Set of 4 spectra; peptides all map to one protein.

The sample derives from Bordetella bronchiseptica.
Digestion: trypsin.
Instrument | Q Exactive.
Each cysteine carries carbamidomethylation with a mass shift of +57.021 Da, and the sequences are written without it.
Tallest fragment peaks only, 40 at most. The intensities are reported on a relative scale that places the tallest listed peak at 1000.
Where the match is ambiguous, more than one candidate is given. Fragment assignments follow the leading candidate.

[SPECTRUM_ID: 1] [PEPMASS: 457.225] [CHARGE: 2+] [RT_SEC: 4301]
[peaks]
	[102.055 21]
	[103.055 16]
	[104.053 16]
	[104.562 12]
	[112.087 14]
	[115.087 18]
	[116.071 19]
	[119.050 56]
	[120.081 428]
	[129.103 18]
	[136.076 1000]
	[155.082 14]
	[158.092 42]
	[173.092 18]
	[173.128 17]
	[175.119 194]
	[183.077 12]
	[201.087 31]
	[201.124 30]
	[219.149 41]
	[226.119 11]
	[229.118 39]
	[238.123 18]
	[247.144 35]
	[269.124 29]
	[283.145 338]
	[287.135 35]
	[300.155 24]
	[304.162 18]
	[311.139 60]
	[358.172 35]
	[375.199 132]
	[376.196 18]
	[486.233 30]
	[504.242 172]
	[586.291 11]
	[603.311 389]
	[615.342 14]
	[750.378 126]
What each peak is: y1+ 175.119; y2+ 304.162; y3+ 375.199; y4+ 504.242; y5+ 603.311; y6+ 750.378; b2+ 311.139; y1-NH3+ 158.092; y2-NH3+ 287.135; y3-NH3+ 358.172; y4-H2O+ 486.233; a2+ 283.145; int. EA-CO 173.092; int. EA-H2O 183.077; int. EA 201.087; int. VE-CO 201.124; int. FV-CO 219.149; int. VE 229.118; int. FV 247.144; int. VEA 300.155; imm E 102.055; imm R-NH3 112.087; imm F 120.081; imm Y 136.076
Call: YFVEAER
Estimated confidence: confident
Runners-up: none

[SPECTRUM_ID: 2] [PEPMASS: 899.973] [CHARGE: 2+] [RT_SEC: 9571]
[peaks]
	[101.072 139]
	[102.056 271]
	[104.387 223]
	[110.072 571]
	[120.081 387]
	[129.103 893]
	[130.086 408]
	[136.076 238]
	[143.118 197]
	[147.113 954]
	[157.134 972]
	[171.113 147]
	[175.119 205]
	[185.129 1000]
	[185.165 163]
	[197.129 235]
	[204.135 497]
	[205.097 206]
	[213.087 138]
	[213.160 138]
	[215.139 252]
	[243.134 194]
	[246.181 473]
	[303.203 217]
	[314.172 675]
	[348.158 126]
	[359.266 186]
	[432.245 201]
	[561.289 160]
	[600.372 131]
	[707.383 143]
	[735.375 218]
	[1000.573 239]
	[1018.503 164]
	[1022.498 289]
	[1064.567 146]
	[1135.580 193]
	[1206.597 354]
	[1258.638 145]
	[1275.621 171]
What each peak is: y1+ 147.113; y2+ 246.181; y3+ 359.266; y10+ 1064.567; y12+ 1258.638; b2+ 185.129; b3+ 314.172; b7+ 735.375; b10+ 1022.498; b11+ 1135.580; y1-H2O+ 129.103; y1-NH3+ 130.086; y6-CH4SO+ 600.372; y10-CH4SO+ 1000.573; b13-H2O+ 1275.621; a2+ 157.134; a7+ 707.383; int. LV-CO 185.165; int. LV 213.160; int. IE-CO 215.139; int. IE 243.134; int. SM[+15.9949]L 348.158; imm E 102.056; imm H 110.072
Call: AIELNGHTADIASM[+15.9949]LVK
Estimated confidence: confident
Runners-up: none
Likely also present: FGIEM[+15.9949]STDQTLEEVGK/2 at m/z 900.42, with y2+ 204.135; b2+ 205.097; y3+ 303.203; y4+ 432.245; y5+ 561.289; y9+ 1018.503

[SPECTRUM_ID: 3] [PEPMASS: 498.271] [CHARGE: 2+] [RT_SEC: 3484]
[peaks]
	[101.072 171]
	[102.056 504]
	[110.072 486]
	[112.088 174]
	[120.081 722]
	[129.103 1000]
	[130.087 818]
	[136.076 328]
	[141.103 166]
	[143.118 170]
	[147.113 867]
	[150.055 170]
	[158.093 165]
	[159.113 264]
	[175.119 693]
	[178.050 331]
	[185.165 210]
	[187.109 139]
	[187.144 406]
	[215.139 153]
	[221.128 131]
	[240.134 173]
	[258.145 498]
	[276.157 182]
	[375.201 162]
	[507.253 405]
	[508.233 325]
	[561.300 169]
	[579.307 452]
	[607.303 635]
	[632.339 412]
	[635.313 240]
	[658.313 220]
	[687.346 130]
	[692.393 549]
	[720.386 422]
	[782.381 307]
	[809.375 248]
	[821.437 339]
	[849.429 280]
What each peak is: y1+ 147.113; y2+ 276.157; b4+ 508.233; b5+ 607.303; b6+ 720.386; b7+ 849.429; y1-H2O+ 129.103; y1-NH3+ 130.087; y2-H2O+ 258.145; a5+ 579.307; a6+ 692.393; a7+ 821.437; imm E 102.056; imm R-NH3 112.088; imm Y 136.076
Call: RMYGVLEK
Estimated confidence: confident
Runners-up: none

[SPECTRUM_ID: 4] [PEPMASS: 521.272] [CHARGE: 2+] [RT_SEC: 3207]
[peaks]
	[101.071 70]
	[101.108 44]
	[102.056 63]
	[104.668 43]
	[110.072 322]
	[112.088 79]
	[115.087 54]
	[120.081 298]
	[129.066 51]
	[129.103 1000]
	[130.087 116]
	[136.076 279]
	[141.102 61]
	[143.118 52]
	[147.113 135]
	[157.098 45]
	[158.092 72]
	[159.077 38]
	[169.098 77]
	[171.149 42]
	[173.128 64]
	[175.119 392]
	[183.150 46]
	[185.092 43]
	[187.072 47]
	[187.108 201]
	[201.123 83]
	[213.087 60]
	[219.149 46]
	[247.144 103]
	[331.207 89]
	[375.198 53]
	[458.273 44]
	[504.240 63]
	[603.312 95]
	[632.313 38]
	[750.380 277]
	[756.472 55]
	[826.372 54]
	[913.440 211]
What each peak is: y1+ 175.119; y3+ 375.198; y4+ 504.240; y5+ 603.312; y6+ 750.380; y7+ 913.440; y1-NH3+ 158.092; a1+ 101.108; imm E 102.056; imm R-NH3 112.088; imm F 120.081; imm Y 136.076
Call: KYFVEAER
Estimated confidence: confident
Runners-up: none

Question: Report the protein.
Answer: Small ribosomal subunit protein uS4 (rpsD, P0A4C6).

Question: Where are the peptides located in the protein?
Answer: RMYGVLEK (64-71), KYFVEAER (75-82), YFVEAER (76-82), AIELNGHTADIASMLVK (123-139).

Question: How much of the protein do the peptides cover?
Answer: Residue count: 33 covered of 207 total (16%).